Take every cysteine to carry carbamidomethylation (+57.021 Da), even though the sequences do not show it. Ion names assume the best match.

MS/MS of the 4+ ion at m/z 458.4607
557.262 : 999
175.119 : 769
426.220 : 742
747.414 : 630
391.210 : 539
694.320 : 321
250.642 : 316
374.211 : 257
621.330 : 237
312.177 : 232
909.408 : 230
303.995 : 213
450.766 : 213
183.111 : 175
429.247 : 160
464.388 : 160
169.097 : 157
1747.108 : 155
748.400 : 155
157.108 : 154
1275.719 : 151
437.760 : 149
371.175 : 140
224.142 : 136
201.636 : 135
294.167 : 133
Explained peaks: 557.262 y4 | 175.119 y1 | 426.220 y3 | 391.210 b3 | 694.320 y5 | 312.177 y2 | 909.408 y7 | 157.108 y1-H2O | 371.175 b7-H2O 2+ | 294.167 y2-H2O
Potential peptides:
1. RFSHSGSYSQHMNHR (very strong, 99%)
Modified residues: none | Cleavages seen: 7 of 14 | Order not shown by the fragments: R1-S3, H4-Y8, S9-Q10

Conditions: The sample was taken from Homo sapiens. Sample conditions: material: primary meningeal cells; extract: tryptic digest, total proteome. The protease here was trypsin. The data come from Q Exactive HF.